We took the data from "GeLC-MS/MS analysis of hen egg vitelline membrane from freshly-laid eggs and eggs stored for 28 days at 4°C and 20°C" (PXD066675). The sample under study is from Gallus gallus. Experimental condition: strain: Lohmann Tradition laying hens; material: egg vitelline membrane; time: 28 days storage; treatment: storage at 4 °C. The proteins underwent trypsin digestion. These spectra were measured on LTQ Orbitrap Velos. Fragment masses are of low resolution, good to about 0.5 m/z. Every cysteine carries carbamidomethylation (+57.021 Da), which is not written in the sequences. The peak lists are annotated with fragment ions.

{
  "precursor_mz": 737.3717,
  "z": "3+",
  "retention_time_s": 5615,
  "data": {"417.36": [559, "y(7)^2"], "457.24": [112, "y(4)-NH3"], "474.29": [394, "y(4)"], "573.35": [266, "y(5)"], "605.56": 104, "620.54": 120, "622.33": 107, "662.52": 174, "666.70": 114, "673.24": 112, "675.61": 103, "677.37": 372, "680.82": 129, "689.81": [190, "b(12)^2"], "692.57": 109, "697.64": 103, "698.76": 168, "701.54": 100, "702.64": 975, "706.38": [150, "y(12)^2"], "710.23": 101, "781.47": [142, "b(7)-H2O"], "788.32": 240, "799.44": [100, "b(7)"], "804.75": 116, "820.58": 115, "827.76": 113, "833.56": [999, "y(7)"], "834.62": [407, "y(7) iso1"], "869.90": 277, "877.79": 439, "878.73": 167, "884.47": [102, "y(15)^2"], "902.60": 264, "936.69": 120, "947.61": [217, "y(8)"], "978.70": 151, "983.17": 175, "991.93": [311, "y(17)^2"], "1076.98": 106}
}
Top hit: EVDVEKVSTFENPYVDAIR, 99%
PTMs: none; Cleavages seen: 7 of 18; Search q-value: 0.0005; From protein: Guanine nucleotide-binding protein subunit alpha (GNAQ, Q5F3B5); Position in protein: 115-133; Species: Gallus gallus; Observed mass: 2209.093 Da